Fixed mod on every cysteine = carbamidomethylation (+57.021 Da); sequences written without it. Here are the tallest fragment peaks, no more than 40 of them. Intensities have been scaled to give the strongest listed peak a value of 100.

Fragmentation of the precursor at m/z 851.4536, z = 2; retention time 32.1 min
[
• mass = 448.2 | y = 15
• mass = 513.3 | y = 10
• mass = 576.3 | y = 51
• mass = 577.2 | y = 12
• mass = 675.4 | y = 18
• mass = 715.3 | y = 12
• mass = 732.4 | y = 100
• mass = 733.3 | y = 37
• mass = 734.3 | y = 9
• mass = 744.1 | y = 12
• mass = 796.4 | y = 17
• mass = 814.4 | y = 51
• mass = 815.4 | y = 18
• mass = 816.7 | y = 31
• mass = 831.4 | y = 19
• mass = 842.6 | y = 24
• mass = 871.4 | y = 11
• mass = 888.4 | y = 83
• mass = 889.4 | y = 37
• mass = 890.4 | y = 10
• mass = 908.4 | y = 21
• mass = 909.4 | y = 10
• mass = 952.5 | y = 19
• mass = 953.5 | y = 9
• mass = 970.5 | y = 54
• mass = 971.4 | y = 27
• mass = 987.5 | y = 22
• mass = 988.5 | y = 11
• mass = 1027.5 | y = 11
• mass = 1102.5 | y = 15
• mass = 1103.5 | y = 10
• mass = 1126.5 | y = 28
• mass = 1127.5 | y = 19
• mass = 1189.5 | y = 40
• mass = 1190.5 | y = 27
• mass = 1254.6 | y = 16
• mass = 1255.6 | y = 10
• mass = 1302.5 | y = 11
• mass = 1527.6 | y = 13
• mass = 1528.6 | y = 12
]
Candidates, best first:
* GSALAISDVGVGVQCLR - very high
Elemental formula: C71H124N22O24S; Theoretical neutral mass: 1700.8880 Da; Backbone bonds with an ion: 12 of 16; Order taken from the database: G1-A3, L4-A5, C15-L16
Interpreted peaks: y3 (448.2), b6 (513.3), y4 (576.3), y4 M+1 (577.2), y5 (675.4), b8 (715.3), y6 (732.4), y6 M+1 (733.3), y14^2 (744.1), b9-H2O (796.4), b9 (814.4), b9 M+1 (815.4), y7 (831.4), p-H2O^2 (842.6), b10 (871.4), y8 (888.4), y8 M+1 (889.4), b11-H2O (952.5), b11-H2O M+1 (953.5), b11 (970.5), b11 M+1 (971.4), y9 (987.5), y9 M+1 (988.5), b12 (1027.5), y10 (1102.5), y10 M+1 (1103.5), b13 (1126.5), b13 M+1 (1127.5), y11 (1189.5), y11 M+1 (1190.5), b14 (1254.6), b14 M+1 (1255.6), y12 (1302.5), b16 (1527.6), b16 M+1 (1528.6)

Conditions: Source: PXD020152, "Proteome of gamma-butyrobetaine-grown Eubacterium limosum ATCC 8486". Organism: Eubacterium limosum. Sample details: strain: ATCC 8486; genome: CP019962.1; material: cells; treatment: gamma-butyrobetaine as growth substrate; dose: 50 mM; medium: defined anaerobic low salt medium. enzyme=trypsin. Run on Orbitrap Fusion. Low-resolution MS/MS; allow 0.5 m/z on fragment masses.